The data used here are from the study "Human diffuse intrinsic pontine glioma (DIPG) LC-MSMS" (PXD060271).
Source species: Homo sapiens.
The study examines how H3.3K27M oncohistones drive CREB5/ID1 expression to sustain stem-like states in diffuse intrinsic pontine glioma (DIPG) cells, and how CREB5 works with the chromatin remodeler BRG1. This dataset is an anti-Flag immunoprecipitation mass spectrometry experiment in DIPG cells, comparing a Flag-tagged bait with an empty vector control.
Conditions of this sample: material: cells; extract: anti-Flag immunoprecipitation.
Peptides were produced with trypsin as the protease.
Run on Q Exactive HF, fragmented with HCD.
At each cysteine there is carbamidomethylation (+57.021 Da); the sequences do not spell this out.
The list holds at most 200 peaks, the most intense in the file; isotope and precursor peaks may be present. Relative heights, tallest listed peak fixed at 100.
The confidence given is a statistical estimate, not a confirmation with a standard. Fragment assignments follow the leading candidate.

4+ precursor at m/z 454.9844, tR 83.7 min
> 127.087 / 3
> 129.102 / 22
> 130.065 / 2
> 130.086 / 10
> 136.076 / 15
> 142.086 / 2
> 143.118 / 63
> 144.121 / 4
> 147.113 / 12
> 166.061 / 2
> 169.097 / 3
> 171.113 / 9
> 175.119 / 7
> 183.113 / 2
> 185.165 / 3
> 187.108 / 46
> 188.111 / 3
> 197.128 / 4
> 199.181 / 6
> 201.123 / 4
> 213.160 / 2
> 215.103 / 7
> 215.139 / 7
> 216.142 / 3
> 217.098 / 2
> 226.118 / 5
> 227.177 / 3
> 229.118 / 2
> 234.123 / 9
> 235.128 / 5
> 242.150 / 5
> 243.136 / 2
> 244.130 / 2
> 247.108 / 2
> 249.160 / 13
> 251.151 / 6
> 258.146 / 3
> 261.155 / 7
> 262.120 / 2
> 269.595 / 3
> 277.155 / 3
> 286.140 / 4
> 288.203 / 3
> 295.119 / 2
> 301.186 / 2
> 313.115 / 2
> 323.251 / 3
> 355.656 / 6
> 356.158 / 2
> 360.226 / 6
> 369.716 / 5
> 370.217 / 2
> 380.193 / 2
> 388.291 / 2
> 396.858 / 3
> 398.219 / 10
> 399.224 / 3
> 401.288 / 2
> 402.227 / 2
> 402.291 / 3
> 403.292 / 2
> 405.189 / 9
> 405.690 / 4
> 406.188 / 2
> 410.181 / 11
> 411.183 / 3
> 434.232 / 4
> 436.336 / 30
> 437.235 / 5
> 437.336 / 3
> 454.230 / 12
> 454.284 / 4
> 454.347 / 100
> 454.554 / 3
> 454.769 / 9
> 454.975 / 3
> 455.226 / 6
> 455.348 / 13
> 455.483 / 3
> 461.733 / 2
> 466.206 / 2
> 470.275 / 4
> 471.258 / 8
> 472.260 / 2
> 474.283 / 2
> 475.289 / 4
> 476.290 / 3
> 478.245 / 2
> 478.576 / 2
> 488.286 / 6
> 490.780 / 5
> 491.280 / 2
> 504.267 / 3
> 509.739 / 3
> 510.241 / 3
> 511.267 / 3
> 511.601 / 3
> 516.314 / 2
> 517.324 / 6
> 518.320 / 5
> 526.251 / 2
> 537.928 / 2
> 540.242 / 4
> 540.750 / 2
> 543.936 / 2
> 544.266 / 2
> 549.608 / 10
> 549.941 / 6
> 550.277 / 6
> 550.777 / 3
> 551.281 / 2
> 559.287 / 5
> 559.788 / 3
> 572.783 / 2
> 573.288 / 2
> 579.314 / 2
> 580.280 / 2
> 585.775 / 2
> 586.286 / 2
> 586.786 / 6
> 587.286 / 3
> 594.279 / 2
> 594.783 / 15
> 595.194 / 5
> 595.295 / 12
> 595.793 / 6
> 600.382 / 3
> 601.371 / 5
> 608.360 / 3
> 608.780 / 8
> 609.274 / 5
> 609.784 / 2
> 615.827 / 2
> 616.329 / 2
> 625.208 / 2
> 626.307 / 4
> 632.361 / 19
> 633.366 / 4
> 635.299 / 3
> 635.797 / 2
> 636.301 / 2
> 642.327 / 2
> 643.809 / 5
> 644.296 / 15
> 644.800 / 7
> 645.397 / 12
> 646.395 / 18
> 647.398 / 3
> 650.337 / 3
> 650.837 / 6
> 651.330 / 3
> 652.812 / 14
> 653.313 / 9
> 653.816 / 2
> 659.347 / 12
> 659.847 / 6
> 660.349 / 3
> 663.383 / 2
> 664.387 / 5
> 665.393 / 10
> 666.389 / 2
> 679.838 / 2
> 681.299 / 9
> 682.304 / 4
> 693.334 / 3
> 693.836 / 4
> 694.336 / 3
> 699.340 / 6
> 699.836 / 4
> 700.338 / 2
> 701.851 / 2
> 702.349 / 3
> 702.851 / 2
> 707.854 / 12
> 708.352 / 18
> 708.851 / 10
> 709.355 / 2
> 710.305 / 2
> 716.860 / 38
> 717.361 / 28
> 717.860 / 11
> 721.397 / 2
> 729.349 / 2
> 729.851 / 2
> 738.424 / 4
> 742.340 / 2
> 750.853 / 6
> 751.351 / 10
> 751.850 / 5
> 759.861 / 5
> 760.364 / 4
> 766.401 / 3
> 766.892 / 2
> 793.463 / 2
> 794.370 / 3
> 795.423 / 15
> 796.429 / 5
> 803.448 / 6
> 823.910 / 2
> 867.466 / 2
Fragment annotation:
147.113	y1
261.155	y2
360.226	y3
488.286	y4
601.371	y5
301.186	y5^2
738.424	y6
369.716	y6^2
867.466	y7
434.232	y7^2
490.780	y8^2
716.860	y12^2
478.245	y12^3
766.401	y13^2
511.267	y13^3
823.910	y14^2
549.608	y14^3
171.113	b2
286.140	b3
625.208	b6
608.780	b11^2
729.349	b13^2
129.102	y1-H2O
130.086	y1-NH3
244.130	y2-NH3
470.275	y4-H2O
471.258	y4-NH3
721.397	y6-NH3
707.854	y12-H2O^2
708.352	y12-NH3^2
143.118	a2
258.146	a3
380.193	int(IEH)
144.121	a2 M+1
370.217	y6^2 M+1
472.260	y4-NH3 M+1
478.576	y12^3 M+1
491.280	y8^2 M+1
511.601	y13^3 M+1
549.941	y14^3 M+1
550.277	y14^3 M+2
708.851	y12-NH3^2 M+1
709.355	y12-NH3^2 M+2
717.361	y12^2 M+1
717.860	y12^2 M+2
729.851	b13^2 M+1
Possible sequences:
  GLDVDSLVIEHIQVNK with a calcium ion in place of two protons (+37.947 Da) (unlocalised), probability 0.90
Organism: Homo sapiens | Observed mass: 1815.908 Da